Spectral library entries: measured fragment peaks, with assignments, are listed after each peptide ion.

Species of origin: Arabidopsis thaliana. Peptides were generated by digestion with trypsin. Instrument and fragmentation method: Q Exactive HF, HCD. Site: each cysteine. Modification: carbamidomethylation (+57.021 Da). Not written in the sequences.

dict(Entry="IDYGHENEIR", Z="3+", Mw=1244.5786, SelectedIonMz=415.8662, x=[110.072, 120.081, 129.102, 136.076, 143.086, 167.093, 175.119, 179.954, 183.113, 195.088, 197.042, 201.124, 209.932, 209.956, 219.985, 223.021, 229.119, 233.965, 246.974, 251.103, 253.094, 267.109, 275.976, 276.484, 279.098, 288.203, 293.985, 302.091, 318.030, 338.030, 358.153, 399.199, 409.135, 410.187, 427.710, 445.183, 509.241, 531.292, 558.246, 566.756, 660.334, 797.388, 854.405], h=[615, 57, 222, 270, 55, 229, 466, 89, 239, 250, 273, 278, 156, 259, 243, 436, 100, 77, 96, 574, 79, 89, 1000, 58, 73, 791, 105, 285, 59, 59, 66, 707, 73, 64, 653, 119, 572, 388, 242, 720, 763, 125, 357], assignment=["immonium H", "", "", "immonium Y", "", "int GH-CO", "y1", "", "", "int GH", "", "a2", "", "", "", "", "b2", "", "", "int DY-CO", "", "int HE", "", "", "int DY", "y2", "", "", "", "", "b6^2+", "y6^2+", "", "precursor-NH3^3+", "y7^2+", "", "y8^2+", "y4", "y9-NH3^2+", "y9^2+", "y5", "y6", "y7"])
Reliability: 0.99

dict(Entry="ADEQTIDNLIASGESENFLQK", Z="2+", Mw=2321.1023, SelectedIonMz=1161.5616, x=[115.400, 116.027, 120.081, 138.055, 138.610, 147.112, 187.071, 197.129, 201.122, 217.134, 219.264, 240.098, 245.128, 258.108, 258.146, 275.172, 276.132, 286.017, 301.963, 316.114, 338.182, 341.146, 374.171, 388.258, 527.208, 545.220, 604.294, 640.296, 643.310, 649.361, 658.309, 706.360, 754.408, 796.387, 865.437, 869.382, 870.349, 982.458, 983.440, 1000.458, 1051.509, 1138.534, 1209.571, 1277.609, 1301.599, 1322.666, 1436.707, 1660.760, 1664.805], h=[43, 50, 66, 60, 49, 85, 55, 53, 70, 55, 46, 72, 107, 62, 70, 112, 92, 47, 563, 51, 192, 74, 362, 107, 228, 206, 428, 106, 67, 197, 81, 51, 64, 55, 257, 62, 56, 118, 87, 247, 449, 530, 1000, 72, 63, 435, 66, 201, 282], assignment=["", "", "immonium F", "", "", "y1", "b2", "", "", "", "", "int EQ-H2O", "", "int EQ", "y2-NH3", "y2", "", "", "", "b3", "", "", "", "y3", "b5-H2O", "b5", "", "b6-H2O", "", "y5", "b6", "", "", "", "y7", "", "b8-NH3", "b9-H2O", "b9-NH3", "b9", "y9", "y10", "y11", "", "", "y12", "", "", "y15"])
Reliability: 0.99